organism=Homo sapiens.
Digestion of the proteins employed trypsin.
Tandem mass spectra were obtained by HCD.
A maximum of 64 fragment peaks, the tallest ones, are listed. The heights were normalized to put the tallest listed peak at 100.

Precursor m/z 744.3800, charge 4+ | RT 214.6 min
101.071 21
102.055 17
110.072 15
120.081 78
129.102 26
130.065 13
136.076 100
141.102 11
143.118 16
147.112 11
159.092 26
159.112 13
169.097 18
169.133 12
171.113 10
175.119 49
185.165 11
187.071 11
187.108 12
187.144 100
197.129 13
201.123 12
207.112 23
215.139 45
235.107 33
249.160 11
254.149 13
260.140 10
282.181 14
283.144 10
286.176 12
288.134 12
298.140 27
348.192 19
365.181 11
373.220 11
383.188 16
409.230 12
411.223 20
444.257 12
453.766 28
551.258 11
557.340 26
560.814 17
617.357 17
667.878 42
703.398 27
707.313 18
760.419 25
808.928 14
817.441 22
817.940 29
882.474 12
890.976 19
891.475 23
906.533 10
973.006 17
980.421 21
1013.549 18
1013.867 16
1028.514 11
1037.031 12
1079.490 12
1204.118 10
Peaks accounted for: imm Q 101.071, a1 102.055, imm H 110.072, imm F 120.081, imm Y 136.076, int GI-CO 143.118, imm W 159.092, int SV-CO 159.112, int SV-H2O 169.097, int GI 171.113, y1 175.119, b2 187.071, int SV 187.108, int IT-CO 187.144, int IT-H2O 197.129, int IT 215.139, int TW-CO 260.140, int ATI 286.176, int TW 288.134, b4-H2O 383.188, y3 409.230, y7^2 453.766, y9^2 560.814, y10^2 617.357, y11^2 667.878, y12^2 703.398, y13^2 760.419, y14-NH3^2 808.928, y14^2 817.441, y14^2+i 817.940, y15^2 890.976, y15^2+i 891.475, y7 906.533, y17-NH3^2 1028.514, y17^2 1037.031
Peptide matches:
1) EGITWQSVEYFNNATIVDLVERPHR via the M+1 peak 90%
Explained intensity: 66%; From protein: Unconventional myosin-Ig (MYO1G, B0I1T2); Residues: 438-462; Observed mass: 2973.491 Da (M+1 peak); Stretches of unproven order: E1-G2, I3-V8, E9-Y10, V17-D18, L19-R22, P23-H24